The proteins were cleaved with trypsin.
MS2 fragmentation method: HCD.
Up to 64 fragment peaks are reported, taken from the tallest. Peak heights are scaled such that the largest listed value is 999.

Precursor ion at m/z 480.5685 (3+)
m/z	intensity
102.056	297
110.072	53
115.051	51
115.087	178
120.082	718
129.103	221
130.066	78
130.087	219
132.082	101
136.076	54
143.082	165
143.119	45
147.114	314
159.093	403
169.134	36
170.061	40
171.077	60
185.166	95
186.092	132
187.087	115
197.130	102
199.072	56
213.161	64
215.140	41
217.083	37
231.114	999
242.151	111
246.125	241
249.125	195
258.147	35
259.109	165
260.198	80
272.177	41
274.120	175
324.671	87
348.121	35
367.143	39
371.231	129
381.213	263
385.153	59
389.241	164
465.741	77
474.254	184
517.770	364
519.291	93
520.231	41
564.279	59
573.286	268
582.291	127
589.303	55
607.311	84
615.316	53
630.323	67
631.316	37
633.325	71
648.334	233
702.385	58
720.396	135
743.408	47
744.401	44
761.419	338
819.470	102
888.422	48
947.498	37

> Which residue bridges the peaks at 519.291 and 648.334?
Gap: 129.043 | Match: glutamate (E) | Residue mass: 129.043

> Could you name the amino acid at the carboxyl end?
Lysine (K)

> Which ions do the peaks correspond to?
y1 +K: 147.11
y4 +RSE: 519.29
y5 +E: 648.33
y5^2: 324.67
y6 +L: 761.42
y6^2: 381.21
y7 +W: 947.50
y7^2: 474.25
y8^2 +S: 517.77
y9^2 +E: 582.29
y1-H2O: 129.10
y1-NH3: 130.09
y2-H2O: 258.15
y5-H2O: 630.32
y6-H2O: 743.41
y7-NH3^2: 465.74
y9-H2O^2: 573.29
b2-H2O: 259.11
a1: 102.06
a2: 249.13
internal ES-H2O: 199.07
internal ES: 217.08
internal SW-CO: 246.13
internal SW: 274.12
F immonium: 120.08
W immonium: 159.09

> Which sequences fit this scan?
EFESWLERSEK
Probability: 99%

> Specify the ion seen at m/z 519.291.
m/z 519.291: y4, the last 4 residues (RSEK), charge 1+.

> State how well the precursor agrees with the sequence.
The mass error is +7.5 ppm, as the calculated m/z is 480.5649.